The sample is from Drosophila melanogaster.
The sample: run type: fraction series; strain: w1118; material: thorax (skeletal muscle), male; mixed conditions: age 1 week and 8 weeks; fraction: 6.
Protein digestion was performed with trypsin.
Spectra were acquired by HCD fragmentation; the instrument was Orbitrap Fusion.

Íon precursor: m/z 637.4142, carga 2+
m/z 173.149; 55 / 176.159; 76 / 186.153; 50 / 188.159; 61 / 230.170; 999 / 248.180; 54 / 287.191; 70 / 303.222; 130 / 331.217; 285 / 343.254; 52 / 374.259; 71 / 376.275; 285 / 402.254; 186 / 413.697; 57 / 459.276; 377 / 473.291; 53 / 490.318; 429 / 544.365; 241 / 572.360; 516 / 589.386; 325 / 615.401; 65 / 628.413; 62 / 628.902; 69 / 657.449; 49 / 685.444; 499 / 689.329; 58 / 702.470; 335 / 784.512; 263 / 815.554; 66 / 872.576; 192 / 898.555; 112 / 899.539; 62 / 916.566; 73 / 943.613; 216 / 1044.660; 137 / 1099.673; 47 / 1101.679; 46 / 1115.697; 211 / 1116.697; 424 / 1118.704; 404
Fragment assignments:
intact tag	230.170
a1	303.222
b1	331.217
a2	374.259
y1	376.275
b2	402.254
b3	459.276
y2-NH3	473.291
y2	490.318
a4	544.365
b4	572.360
y3	589.386
p-H2O++	628.413
p-NH3++	628.902
a5	657.449
b5	685.444
y4	702.470
b6	784.512
y5	815.554
y6	872.576
b7	898.555
y7	943.613
Best hit: [TMT6plex]-TAGILVNK[TMT6plex]
Match confidence: 99%
Close rivals: -
Modifications: a TMT 6/10/11-plex tag on the N-terminus and a TMT 6/10/11-plex tag on K8
Chemical formula: C52[13C]8H106N12[15N]2O15
Mass error: -2.6 ppm
Matched intensity: 74%
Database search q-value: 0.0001
Protein's organism: Drosophila melanogaster
Residues the ladder does not order: none